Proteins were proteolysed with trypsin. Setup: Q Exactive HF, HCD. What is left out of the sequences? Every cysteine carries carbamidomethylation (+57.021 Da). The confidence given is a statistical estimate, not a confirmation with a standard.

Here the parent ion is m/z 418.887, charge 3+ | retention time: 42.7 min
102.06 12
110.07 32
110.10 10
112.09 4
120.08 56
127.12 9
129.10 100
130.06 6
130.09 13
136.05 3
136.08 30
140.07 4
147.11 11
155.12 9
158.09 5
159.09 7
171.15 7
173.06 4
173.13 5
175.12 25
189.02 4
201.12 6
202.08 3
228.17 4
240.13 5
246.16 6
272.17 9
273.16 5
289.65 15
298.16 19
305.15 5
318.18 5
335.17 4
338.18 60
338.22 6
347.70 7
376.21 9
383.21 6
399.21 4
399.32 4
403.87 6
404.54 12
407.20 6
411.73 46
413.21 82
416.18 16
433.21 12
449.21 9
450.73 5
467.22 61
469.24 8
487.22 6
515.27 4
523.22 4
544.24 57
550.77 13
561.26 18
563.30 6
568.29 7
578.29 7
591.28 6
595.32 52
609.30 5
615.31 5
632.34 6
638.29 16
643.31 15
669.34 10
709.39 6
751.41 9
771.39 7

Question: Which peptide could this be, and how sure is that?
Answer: (+26)-KYDAGVKEYR
How sure: very likely
Could also be: none

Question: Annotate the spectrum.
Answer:
175.12  y1+ +R
338.18  y2+ +Y
467.22  y3+ +E
595.32  y4+ +K
298.16  y4++
347.70  y5++ +V
751.41  y6+ +G
376.21  y6++
411.73  y7++ +A
469.24  y8++ +D
550.77  y9++ +Y
155.12  b1+ +(+26)-K
318.18  b2+ +Y
433.21  b3+ +D
561.26  b5+ +AG
158.09  y1-NH3+
449.21  y3-H2O+
578.29  y4-NH3+
289.65  y4-NH3++
416.18  b3-NH3+
487.22  b4-NH3+
544.24  b5-NH3+
643.31  b6-NH3+
450.73  b8-NH3++
127.12  a1+
413.21  parent-NH3+++
102.06  immonium E
112.09  immonium R-NH3
136.08  immonium Y

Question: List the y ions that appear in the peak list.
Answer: y1, y2, y3, y4, y5, y6, y7, y8 and y9.

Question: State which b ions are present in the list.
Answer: b1, b2, b3 and b5.